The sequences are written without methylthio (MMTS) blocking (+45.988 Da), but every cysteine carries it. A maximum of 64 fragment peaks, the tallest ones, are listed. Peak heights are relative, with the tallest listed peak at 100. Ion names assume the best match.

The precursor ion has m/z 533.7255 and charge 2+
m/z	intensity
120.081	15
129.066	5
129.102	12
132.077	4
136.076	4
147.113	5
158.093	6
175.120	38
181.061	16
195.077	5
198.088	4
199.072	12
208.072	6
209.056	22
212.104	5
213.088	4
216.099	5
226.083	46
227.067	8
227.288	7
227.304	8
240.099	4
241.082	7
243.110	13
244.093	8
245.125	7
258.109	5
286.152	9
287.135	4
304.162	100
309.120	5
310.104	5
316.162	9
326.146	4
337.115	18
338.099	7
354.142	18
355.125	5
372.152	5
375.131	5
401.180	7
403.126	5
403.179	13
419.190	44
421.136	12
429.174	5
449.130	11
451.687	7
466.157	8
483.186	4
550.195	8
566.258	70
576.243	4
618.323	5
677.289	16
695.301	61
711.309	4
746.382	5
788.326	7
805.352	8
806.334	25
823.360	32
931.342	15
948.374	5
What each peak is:
175.12: y1
304.16: y2
419.19: y3
566.26: y4
695.30: y5
823.36: y6
244.09: b2
372.15: b3
158.09: y1-NH3
286.15: y2-H2O
287.14: y2-NH3
401.18: y3-H2O
677.29: y5-H2O
805.35: y6-H2O
806.33: y6-NH3
403.18: y6-H2O²⁺
226.08: b2-H2O
227.07: b2-NH3
354.14: b3-H2O
355.13: b3-NH3
483.19: b4-H2O
216.10: a2
240.10: internal QE-H2O
243.11: internal NQ
258.11: internal QE
120.08: imm(F)
Best hit: ENQEFDER
Confidence: firm
PTMs: none | Bond coverage: 6 of 7 | Residues whose order the peaks leave open: E1-N2

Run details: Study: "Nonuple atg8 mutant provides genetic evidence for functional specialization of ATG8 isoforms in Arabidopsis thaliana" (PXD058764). Sample origin: Arabidopsis thaliana. The sample: strain: Col-0; material: seedlings, 7-day-old; extract: streptavidin pull-down of biotinylated proteins, on-bead trypsin digest. The enzyme used for digestion was trypsin. Mass spectrometer Orbitrap Exploris 480, fragmentation HCD.